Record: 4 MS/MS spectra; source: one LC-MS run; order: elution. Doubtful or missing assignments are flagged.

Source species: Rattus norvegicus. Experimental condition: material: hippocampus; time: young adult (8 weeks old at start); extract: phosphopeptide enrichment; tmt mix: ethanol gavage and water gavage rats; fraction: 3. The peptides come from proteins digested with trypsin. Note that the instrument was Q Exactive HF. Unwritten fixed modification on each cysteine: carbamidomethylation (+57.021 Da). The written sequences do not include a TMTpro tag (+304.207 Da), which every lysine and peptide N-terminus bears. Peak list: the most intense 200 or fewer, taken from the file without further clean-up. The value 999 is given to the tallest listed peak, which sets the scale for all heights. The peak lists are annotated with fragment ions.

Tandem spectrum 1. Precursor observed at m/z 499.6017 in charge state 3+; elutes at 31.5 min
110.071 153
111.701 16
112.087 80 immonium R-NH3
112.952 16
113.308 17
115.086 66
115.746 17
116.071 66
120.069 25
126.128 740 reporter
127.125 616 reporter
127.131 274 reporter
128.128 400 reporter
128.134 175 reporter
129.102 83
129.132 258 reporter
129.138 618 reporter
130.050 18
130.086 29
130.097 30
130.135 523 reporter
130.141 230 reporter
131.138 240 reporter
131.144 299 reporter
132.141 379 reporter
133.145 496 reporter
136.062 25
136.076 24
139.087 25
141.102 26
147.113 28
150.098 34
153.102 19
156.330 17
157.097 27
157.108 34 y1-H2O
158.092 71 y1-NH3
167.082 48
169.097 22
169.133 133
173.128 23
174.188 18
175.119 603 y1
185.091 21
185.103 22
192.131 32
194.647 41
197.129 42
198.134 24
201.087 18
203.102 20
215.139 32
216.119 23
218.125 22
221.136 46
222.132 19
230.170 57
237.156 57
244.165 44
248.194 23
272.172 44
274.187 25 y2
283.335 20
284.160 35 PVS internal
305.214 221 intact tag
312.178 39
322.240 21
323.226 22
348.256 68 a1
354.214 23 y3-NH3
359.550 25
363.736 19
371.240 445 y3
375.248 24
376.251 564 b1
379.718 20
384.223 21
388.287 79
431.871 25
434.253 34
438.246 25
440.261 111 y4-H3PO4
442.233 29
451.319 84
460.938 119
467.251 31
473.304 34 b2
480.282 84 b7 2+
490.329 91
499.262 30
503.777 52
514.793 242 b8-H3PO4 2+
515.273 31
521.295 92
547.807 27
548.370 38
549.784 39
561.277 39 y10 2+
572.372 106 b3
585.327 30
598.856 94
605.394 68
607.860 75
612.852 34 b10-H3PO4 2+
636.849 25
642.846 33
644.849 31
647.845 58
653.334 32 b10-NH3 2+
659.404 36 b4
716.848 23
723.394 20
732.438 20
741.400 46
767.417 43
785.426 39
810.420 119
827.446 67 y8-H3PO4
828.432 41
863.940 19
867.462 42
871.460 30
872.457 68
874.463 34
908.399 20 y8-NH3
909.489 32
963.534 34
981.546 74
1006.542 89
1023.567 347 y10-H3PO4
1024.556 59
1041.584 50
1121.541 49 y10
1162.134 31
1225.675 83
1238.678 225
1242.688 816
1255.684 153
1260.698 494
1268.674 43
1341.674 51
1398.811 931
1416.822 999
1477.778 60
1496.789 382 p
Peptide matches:
#1 APVSGSRS[+79.9663]PVR (confidence 98%)
Elemental formula: C54[13C]7H107N18[15N]2O21P
Calculated monoisotopic mass: 1495.7833 Da
Error: -0.0 ppm
Cleavages seen: 8 of 10
Species: Rattus norvegicus

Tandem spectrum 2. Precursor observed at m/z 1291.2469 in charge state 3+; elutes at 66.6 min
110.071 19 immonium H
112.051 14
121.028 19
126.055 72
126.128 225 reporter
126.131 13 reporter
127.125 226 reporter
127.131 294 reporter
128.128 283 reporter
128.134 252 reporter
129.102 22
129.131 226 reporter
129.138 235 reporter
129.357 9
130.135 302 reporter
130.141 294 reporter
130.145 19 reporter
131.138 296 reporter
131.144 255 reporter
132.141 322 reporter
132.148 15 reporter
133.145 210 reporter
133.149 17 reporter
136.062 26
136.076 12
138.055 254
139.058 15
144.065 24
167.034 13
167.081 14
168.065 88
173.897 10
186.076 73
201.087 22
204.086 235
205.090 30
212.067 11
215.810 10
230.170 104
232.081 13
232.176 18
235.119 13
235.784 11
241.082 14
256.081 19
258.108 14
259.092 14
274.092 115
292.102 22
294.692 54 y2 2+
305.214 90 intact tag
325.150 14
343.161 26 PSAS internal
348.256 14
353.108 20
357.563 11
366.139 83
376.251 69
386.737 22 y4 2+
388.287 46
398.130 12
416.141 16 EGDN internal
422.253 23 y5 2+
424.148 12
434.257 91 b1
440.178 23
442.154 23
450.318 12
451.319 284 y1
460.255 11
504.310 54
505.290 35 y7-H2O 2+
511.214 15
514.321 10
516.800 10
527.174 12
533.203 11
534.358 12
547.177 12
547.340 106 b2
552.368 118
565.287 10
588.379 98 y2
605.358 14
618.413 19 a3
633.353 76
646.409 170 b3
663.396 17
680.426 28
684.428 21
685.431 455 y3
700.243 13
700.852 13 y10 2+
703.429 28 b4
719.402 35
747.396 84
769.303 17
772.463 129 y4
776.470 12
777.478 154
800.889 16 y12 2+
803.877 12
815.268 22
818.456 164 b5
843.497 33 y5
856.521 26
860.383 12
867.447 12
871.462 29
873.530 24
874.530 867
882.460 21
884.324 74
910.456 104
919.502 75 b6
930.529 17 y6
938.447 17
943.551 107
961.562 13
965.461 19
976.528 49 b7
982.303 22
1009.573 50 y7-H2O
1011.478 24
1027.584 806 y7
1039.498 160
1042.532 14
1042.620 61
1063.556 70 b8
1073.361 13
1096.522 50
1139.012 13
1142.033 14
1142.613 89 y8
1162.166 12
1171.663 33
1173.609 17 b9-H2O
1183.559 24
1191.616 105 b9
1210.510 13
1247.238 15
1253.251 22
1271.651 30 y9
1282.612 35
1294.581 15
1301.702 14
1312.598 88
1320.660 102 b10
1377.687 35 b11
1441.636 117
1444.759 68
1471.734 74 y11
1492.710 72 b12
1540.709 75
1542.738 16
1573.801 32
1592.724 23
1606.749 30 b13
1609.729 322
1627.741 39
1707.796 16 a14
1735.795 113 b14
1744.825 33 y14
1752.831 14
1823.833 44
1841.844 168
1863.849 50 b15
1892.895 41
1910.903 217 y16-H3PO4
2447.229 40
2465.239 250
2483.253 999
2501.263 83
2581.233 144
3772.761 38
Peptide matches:
#1 ELVGDTGSQEGDNEQPS[+79.9663]GSEAEEDPSASPHK (confidence 90%)
#2 ELVGDTGSQEGDNEQPSGS[+79.9663]EAEEDPSASPHK (confidence 5%)
Too few site-determining ions to place the modification firmly.
Elemental formula: C143[13C]14H246N39[15N]4O68P
Calculated monoisotopic mass: 3870.7202 Da
Error: -0.3 ppm
Cleavages seen: 28 of 30
Species: Rattus norvegicus

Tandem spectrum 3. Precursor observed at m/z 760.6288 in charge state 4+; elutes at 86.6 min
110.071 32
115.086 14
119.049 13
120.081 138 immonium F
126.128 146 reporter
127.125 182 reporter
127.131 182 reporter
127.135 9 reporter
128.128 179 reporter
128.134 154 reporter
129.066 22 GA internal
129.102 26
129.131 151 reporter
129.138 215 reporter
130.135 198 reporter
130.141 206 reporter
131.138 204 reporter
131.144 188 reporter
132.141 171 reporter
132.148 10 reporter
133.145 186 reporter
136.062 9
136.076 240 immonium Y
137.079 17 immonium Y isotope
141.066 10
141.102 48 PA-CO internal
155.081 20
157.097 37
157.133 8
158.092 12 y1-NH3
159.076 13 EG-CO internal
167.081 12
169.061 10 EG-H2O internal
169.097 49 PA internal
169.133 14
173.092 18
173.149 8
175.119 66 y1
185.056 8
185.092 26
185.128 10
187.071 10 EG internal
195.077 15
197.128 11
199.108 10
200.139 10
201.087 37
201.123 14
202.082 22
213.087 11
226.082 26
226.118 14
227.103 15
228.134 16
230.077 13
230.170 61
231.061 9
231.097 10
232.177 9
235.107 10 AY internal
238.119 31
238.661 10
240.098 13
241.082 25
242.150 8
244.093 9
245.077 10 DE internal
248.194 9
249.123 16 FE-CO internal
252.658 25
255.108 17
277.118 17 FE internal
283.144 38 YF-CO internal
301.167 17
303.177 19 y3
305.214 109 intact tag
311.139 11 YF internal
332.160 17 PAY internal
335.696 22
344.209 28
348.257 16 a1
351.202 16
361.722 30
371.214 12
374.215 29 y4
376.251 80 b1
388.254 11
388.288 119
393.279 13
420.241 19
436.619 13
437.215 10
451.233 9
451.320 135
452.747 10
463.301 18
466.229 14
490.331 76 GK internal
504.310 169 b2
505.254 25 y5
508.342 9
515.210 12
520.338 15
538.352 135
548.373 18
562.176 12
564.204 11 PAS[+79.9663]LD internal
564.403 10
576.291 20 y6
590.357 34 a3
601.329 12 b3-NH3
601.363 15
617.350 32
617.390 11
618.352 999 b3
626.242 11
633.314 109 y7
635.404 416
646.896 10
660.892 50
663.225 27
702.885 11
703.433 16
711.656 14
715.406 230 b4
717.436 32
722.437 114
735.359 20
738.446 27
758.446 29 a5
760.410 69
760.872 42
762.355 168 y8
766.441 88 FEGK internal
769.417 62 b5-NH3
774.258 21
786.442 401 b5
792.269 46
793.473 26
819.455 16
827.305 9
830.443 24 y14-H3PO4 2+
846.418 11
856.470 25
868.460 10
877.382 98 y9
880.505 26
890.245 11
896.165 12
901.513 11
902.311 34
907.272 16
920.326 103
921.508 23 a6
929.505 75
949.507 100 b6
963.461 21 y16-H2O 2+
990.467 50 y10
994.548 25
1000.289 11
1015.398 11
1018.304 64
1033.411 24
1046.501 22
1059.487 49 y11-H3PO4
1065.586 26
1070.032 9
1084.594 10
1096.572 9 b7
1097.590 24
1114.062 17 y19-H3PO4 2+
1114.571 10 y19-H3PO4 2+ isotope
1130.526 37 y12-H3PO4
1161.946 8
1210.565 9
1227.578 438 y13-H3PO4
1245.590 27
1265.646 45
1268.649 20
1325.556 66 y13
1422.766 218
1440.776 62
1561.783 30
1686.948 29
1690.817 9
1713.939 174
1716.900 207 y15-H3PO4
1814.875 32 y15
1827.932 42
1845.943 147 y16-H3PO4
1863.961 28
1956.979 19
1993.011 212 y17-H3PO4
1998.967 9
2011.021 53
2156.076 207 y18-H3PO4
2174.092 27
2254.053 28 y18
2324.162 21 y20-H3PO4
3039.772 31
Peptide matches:
#1 AQNPAYFEGKPAS[+79.9663]LDEGAMAGAR (confidence 99%)
Elemental formula: C117[13C]14H206N31[15N]4O43PS
Calculated monoisotopic mass: 3038.4818 Da
Error: +1.4 ppm
Cleavages seen: 18 of 22
Species: Rattus norvegicus

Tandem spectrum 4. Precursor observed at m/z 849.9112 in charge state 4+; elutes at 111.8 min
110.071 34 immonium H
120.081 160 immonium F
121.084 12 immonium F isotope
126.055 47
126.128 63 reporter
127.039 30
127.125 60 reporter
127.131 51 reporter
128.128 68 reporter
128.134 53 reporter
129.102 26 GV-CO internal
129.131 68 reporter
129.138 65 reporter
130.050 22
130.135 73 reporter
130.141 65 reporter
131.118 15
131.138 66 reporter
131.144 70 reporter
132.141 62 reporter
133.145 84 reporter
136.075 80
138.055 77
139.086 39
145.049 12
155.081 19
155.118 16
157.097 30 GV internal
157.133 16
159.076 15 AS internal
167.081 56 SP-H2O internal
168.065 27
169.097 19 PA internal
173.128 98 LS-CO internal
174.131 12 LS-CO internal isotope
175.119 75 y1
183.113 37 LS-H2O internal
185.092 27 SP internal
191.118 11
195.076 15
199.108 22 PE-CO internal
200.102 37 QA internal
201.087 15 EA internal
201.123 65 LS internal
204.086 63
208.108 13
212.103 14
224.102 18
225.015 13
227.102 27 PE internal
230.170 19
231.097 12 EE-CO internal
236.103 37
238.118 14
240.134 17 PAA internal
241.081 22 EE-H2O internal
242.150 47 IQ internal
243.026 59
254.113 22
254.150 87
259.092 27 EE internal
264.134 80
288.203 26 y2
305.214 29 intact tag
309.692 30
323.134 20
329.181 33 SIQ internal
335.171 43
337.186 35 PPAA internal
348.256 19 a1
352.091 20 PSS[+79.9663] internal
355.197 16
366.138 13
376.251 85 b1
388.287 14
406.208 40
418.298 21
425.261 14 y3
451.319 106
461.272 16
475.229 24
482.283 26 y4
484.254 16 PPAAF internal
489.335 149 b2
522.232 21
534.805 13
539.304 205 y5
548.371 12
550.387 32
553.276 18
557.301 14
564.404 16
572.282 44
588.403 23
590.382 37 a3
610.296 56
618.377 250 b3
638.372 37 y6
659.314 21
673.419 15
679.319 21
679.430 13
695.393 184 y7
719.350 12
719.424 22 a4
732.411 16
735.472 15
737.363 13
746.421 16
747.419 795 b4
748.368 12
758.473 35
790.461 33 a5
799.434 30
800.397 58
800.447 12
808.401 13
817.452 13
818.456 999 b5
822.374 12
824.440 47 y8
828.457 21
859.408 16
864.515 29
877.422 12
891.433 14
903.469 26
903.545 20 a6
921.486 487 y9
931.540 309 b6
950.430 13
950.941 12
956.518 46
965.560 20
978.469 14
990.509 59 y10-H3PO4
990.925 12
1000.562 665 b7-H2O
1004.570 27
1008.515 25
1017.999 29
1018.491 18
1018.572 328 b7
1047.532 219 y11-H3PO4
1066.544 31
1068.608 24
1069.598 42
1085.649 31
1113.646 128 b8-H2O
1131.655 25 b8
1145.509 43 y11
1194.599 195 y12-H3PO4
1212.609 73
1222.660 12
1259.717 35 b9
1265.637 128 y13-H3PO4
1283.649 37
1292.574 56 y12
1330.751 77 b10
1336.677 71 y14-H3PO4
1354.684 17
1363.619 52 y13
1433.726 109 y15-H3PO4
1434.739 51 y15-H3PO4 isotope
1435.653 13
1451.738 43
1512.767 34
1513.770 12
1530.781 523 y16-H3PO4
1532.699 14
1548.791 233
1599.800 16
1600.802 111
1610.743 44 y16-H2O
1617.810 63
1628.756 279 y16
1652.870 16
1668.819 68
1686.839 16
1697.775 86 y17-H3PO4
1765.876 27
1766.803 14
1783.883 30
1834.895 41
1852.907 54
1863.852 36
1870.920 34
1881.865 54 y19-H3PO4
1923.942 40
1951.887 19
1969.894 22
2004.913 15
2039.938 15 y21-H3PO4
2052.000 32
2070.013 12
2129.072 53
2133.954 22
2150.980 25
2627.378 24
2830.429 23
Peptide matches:
#1 ALEEALSIQASPSS[+79.9663]PPAAFGS[+79.9663]PEGVGGHLR (confidence 65%)
#2 ALEEALSIQAS[+79.9663]PSSPPAAFGS[+79.9663]PEGVGGHLR (confidence 20%)
#3 ALEEALSIQASPS[+79.9663]SPPAAFGS[+79.9663]PEGVGGHLR (confidence 10%)
Too few site-determining ions to place the modification firmly.
Species: Rattus norvegicus